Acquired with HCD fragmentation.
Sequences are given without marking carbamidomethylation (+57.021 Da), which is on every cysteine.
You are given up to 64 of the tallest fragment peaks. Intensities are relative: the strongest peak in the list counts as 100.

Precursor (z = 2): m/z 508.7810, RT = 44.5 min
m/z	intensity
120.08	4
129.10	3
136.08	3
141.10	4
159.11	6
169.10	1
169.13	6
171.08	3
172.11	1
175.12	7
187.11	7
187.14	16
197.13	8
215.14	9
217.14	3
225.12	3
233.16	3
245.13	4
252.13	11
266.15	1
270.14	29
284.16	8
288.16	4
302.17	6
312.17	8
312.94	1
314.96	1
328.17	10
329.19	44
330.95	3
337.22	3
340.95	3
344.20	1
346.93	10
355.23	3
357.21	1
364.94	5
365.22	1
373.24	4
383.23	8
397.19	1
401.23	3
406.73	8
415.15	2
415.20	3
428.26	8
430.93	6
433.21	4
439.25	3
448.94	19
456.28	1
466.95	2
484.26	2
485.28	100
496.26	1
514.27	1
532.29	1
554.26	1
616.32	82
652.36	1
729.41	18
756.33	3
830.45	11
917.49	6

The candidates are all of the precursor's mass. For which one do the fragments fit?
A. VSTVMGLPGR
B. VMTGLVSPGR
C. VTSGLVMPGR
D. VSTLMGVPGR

Option D. Count of matched b and y ions: 7 for A, 3 for B, 5 for C and 11 for D.

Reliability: confident, 99%
Identified fragments: 159.11 a2+; 169.10 b2-H2O+; 169.13 int(VP-CO); 175.12 y1+; 187.11 b2+; 187.14 int(TL-CO); 197.13 int(VP); 215.14 int(TL); 217.14 int(LM-CO); 245.13 int(LM); 270.14 b3-H2O+; 284.16 int(STL-H2O); 288.16 b3+; 302.17 int(STL); 312.17 y3-NH3+; 329.19 y3+; 373.24 a4+; 383.23 b4-H2O+; 401.23 b4+; 406.73 y8-H2O++; 428.26 y4+; 433.21 int(STLM); 485.28 y5+; 514.27 b5-H2O+; 616.32 y6+; 729.41 y7+; 830.45 y8+; 917.49 y9+